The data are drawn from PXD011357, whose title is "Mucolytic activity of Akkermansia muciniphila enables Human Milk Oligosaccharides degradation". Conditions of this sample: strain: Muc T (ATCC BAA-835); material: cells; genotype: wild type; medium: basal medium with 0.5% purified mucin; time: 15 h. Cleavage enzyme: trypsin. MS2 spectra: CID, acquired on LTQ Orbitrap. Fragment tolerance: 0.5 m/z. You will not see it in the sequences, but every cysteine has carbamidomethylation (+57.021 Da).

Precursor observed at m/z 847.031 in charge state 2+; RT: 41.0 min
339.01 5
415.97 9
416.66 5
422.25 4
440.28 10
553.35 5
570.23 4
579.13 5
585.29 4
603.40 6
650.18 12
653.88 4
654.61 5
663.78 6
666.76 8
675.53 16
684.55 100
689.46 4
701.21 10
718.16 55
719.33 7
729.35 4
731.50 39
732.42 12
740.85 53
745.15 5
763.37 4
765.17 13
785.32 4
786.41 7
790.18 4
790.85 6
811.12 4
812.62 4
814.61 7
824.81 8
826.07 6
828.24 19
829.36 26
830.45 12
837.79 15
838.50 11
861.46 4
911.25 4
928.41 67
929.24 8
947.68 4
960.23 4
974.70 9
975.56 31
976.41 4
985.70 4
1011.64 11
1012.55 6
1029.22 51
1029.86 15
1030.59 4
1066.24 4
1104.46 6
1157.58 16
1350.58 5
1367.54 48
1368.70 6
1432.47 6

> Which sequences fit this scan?
LVLPLKTPIPVNFNK
P(correct): 0.90

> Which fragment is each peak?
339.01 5 unassigned
415.97 9 y7++
416.66 5 unassigned
422.25 4 unassigned
440.28 10 unassigned
553.35 5 unassigned
570.23 4 unassigned
579.13 5 unassigned
585.29 4 unassigned
603.40 6 unassigned
650.18 12 unassigned
653.88 4 unassigned
654.61 5 unassigned
663.78 6 unassigned
666.76 8 unassigned
675.53 16 y12-H2O++
684.55 100 y12++
689.46 4 unassigned
701.21 10 y6-NH3+
718.16 55 y6+
719.33 7 y6+ M+1
729.35 4 unassigned
731.50 39 unassigned
732.42 12 unassigned
740.85 53 y13++
745.15 5 unassigned
763.37 4 unassigned
765.17 13 unassigned
785.32 4 unassigned
786.41 7 unassigned
790.18 4 unassigned
790.85 6 unassigned
811.12 4 unassigned
812.62 4 unassigned
814.61 7 unassigned
824.81 8 unassigned
826.07 6 unassigned
828.24 19 unassigned
829.36 26 unassigned
830.45 12 unassigned
837.79 15 p-H2O++
838.50 11 unassigned
861.46 4 unassigned
911.25 4 y8-NH3+
928.41 67 y8+
929.24 8 y8+ M+1
947.68 4 unassigned
960.23 4 unassigned
974.70 9 unassigned
975.56 31 b9+
976.41 4 b9+ M+1
985.70 4 unassigned
1011.64 11 unassigned
1012.55 6 unassigned
1029.22 51 y9+
1029.86 15 unassigned
1030.59 4 unassigned
1066.24 4 unassigned
1104.46 6 unassigned
1157.58 16 y10+
1350.58 5 y12-NH3+
1367.54 48 y12+
1368.70 6 y12+ M+1
1432.47 6 unassigned

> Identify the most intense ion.
Ion y12++ is the peak at m/z 684.55: the last 12 residues (PLKTPIPVNFNK), charge 2+.

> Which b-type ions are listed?
b9.